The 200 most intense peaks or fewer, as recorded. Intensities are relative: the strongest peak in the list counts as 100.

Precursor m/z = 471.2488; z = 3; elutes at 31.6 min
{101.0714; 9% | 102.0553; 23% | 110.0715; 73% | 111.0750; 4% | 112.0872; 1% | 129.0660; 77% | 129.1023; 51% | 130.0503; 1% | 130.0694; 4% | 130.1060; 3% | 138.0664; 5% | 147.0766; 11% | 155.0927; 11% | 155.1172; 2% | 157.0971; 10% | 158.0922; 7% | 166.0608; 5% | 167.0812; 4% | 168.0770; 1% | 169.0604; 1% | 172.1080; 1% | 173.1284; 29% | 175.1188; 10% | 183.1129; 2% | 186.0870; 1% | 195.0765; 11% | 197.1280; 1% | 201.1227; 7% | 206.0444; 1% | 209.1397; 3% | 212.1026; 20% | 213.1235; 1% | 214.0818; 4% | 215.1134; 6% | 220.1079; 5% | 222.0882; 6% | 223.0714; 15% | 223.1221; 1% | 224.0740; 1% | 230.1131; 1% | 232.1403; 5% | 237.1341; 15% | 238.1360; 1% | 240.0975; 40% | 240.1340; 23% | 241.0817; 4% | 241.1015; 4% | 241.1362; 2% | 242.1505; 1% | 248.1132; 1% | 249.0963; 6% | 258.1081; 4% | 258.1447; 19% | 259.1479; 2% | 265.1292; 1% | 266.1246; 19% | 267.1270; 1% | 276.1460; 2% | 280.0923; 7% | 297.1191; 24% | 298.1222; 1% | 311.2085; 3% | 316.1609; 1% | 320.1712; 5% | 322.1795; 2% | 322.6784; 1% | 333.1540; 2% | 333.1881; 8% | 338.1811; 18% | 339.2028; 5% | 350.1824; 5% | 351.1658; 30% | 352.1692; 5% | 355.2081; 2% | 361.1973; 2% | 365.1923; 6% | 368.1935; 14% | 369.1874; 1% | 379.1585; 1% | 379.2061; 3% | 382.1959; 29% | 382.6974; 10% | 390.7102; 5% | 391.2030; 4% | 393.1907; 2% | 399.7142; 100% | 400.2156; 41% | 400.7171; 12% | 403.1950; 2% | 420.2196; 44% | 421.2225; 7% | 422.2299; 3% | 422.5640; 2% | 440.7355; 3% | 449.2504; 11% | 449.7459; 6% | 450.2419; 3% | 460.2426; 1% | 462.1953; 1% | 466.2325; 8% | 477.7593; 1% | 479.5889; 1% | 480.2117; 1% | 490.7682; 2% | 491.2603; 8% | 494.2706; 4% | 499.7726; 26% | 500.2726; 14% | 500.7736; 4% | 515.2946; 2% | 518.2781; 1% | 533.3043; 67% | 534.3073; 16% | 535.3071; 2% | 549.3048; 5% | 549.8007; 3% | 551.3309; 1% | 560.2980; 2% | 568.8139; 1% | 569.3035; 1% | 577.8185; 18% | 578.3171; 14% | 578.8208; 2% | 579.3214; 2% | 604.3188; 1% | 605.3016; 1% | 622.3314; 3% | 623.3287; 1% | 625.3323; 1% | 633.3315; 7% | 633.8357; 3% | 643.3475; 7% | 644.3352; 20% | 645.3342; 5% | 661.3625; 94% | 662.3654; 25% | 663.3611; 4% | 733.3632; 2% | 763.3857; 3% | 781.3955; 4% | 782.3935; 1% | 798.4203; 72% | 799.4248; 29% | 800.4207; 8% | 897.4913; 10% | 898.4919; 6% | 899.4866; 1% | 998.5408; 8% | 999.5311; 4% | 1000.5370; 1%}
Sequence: EQGVTVHQLSTGR (very high, 99%)
Chemical formula: C58H98N20O21 | Monoisotopic mass: 1410.7215 Da | Explained intensity: 75% | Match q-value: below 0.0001 | Neutral mass: 1410.725 Da | Residues the ladder does not order: E1-Q2
Peak annotations:
- immonium Q, 101.0714
- a(1), 102.0553
- immonium H, 110.0715
- immonium H iso1, 111.0750
- immonium R-NH3, 112.0872
- internal-GV-CO, 129.1023
- internal-GV-CO iso1, 130.1060
- internal-GV, 157.0971
- y(1)-NH3, 158.0922
- internal-VT-CO, 173.1284
- y(1), 175.1188
- internal-VT-H2O, 183.1129
- internal-QG, 186.0870
- internal-VT, 201.1227
- internal-VH-CO, 209.1397
- y(2)-NH3, 215.1134
- a(2), 230.1131
- y(2), 232.1403
- internal-VH, 237.1341
- internal-VH iso1, 238.1360
- b(2)-H2O, 240.0975
- internal-GVT-H2O, 240.1340
- b(2)-NH3, 241.0817
- b(2)-H2O iso1, 241.1015
- internal-GVT-H2O iso1, 241.1362
- internal-QL, 242.1505
- b(2), 258.1081
- internal-GVT, 258.1447
- internal-GVT iso1, 259.1479
- internal-HQ, 266.1246
- internal-HQ iso1, 267.1270
- b(3)-H2O, 297.1191
- b(3)-H2O iso1, 298.1222
- y(3)-NH3, 316.1609
- internal-TVH-H2O, 320.1712
- y(6)-H2O^2+, 322.1795
- y(6)-H2O^2+ iso1, 322.6784
- y(3), 333.1881
- internal-TVH, 338.1811
- internal-VHQ, 365.1923
- internal-HQL, 379.2061
- y(7)-H2O^2+, 390.7102
- y(7)-NH3^2+, 391.2030
- y(7)^2+, 399.7142
- y(7)^2+ iso1, 400.2156
- y(7)^2+ iso2, 400.7171
- y(4)-NH3, 403.1950
- y(4), 420.2196
- y(4) iso1, 421.2225
- y(4) iso2, 422.2299
- y(8)-NH3^2+, 440.7355
- y(8)^2+, 449.2504
- y(9)-H2O^2+, 490.7682
- y(9)-NH3^2+, 491.2603
- y(9)^2+, 499.7726
- y(9)^2+ iso1, 500.2726
- y(9)^2+ iso2, 500.7736
- y(5)-H2O, 515.2946
- y(5), 533.3043
- y(5) iso1, 534.3073
- y(5) iso2, 535.3071
- y(10)^2+, 549.3048
- y(11)-H2O^2+, 568.8139
- y(11)-NH3^2+, 569.3035
- y(11)^2+, 577.8185
- y(11)^2+ iso1, 578.3171
- y(11)^2+ iso2, 578.8208
- y(11)^2+ iso3, 579.3214
- y(12)-NH3^2+, 633.3315
- y(12)-NH3^2+ iso1, 633.8357
- y(6)-H2O, 643.3475
- y(6)-NH3, 644.3352
- y(6)-NH3 iso1, 645.3342
- y(6), 661.3625
- y(6) iso1, 662.3654
- b(7)-H2O, 733.3632
- y(7)-NH3, 781.3955
- y(7)-NH3 iso1, 782.3935
- y(7), 798.4203
- y(7) iso1, 799.4248
- y(8), 897.4913
- y(8) iso1, 898.4919
- y(9), 998.5408

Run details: Material from Drosophila melanogaster was analysed. Digestion of the proteins employed trypsin. For these measurements the instrument was Q Exactive and fragmentation was done by HCD.